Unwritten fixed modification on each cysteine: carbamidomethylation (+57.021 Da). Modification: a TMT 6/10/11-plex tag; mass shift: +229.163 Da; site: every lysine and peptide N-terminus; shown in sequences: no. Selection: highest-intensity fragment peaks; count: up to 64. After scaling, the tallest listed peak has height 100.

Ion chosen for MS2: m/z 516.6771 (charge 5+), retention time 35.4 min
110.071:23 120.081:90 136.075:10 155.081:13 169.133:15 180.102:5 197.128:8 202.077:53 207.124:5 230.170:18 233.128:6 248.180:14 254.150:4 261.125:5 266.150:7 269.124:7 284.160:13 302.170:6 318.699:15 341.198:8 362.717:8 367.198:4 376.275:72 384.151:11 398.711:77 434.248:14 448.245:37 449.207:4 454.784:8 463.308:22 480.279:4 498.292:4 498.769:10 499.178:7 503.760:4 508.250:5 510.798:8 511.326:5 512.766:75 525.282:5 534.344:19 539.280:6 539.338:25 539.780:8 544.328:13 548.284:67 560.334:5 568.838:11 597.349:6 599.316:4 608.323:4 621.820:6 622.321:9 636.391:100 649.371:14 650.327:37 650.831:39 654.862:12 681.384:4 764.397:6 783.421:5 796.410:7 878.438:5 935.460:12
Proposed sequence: NISHDVEAFGPVSTLM[+15.9949]PYK, probability 99%
Modifications: oxidation on M16
Monoisotopic mass: 2578.3507 Da
Matched intensity: 73%
Cleavages seen: 12 of 18
Residues whose order the peaks leave open: N1-S3, P11-L15
Ions assigned: y1 (376.275); y2 (539.338); y3 (636.391); y3 2+ (318.699); y4 (783.421); b3 (544.328); b4 (681.384); b4 2+ (341.198); b5 (796.410); b5 2+ (398.711); b6 2+ (448.245); b7 2+ (512.766); b8 2+ (548.284); b9 2+ (621.820); b10 2+ (650.327); b7-H2O 2+ (503.760); b8-H2O 2+ (539.280); GP internal (155.081); PV-CO internal (169.133); PV internal (197.128); GPV internal (254.150); LM[+15.9949] internal (261.125); PVS-H2O internal (266.150); PVS internal (284.160); STL internal (302.170); STLM[+15.9949] internal (449.207); PVSTL internal (498.292); imm H (110.071); imm F (120.081); imm Y (136.075); intact tag (230.170); b8-H2O 2+ M+1 (539.780); b9 2+ M+1 (622.321); b10 2+ M+1 (650.831)

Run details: Sample origin: Chryseobacterium sp. P567. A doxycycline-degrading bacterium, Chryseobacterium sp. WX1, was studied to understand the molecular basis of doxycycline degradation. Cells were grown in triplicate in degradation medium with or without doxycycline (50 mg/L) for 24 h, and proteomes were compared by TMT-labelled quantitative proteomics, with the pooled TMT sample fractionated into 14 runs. Recorded for this sample: strain: WX1; material: cells; time: 24 h; medium: doxycycline degradation medium. Digestion was done with trypsin. These are HCD spectra acquired on Orbitrap Exploris 480.